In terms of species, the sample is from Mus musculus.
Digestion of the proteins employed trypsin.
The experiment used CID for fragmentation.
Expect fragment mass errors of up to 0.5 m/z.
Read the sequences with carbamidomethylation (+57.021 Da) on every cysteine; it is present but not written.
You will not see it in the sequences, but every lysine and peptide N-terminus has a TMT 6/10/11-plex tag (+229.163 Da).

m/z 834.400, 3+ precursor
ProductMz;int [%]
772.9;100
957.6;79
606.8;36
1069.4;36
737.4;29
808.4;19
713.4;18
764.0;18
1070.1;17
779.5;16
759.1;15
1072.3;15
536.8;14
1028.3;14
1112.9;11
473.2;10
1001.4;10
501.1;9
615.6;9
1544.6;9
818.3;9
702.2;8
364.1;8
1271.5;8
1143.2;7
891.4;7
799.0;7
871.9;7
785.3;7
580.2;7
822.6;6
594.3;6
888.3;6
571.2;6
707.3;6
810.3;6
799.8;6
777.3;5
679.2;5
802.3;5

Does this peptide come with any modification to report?
No.

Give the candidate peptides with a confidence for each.
EAANDTGLASAQDAPTGPQLSEE
ID confidence: 99%

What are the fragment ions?
364.1 = y3, 702.2 = y6, 759.1 = y7, 957.6 = y9, 1028.3 = y10, 1143.2 = y11, 1271.5 = y12, 501.1 = b3, 888.3 = b7, 1001.4 = b8, 1072.3 = b9, 536.8 = b9²⁺, 580.2 = b10²⁺, 615.6 = b11²⁺, 737.4 = b13²⁺, 1544.6 = b14, 772.9 = b14²⁺, 871.9 = b16²⁺, 1069.4 = b20²⁺, 1112.9 = b21²⁺, 713.4 = b5-NH3, 606.8 = b11-H2O²⁺, 764.0 = b14-H2O²⁺, 891.4 = b17-H2O²⁺, 473.2 = a3